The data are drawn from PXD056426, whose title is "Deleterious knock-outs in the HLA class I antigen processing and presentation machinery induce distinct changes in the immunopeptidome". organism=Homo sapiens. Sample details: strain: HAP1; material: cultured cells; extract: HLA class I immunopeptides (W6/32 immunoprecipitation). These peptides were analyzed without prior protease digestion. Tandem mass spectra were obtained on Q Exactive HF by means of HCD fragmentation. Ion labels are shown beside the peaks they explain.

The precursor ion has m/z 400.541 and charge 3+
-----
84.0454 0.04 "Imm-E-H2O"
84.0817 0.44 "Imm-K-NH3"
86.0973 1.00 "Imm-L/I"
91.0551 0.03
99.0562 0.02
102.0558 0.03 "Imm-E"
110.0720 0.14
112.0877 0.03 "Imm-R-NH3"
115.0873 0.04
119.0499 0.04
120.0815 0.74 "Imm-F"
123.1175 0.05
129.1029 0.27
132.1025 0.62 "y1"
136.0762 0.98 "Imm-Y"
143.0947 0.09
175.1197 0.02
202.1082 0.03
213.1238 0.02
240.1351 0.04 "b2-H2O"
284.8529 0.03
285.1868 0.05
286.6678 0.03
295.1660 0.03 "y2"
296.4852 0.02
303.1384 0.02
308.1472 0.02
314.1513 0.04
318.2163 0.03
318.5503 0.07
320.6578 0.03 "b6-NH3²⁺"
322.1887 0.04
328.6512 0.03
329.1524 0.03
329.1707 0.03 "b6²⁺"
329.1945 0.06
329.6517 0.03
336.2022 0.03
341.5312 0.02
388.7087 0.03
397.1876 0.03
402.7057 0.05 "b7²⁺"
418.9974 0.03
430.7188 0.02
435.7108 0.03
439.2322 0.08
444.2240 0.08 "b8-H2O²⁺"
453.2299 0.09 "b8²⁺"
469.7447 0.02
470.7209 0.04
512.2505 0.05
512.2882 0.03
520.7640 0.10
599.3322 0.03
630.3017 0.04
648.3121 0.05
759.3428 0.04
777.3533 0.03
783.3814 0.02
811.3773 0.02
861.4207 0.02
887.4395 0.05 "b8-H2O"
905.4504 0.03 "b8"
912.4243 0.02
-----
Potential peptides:
1) KEAGRDFTYL (90%)
Elemental formula: C54H82N14O17
Matched intensity: 68%
Cleavages seen: 4 of 9
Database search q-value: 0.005
Species: Homo sapiens
Observed mass: 1198.601 Da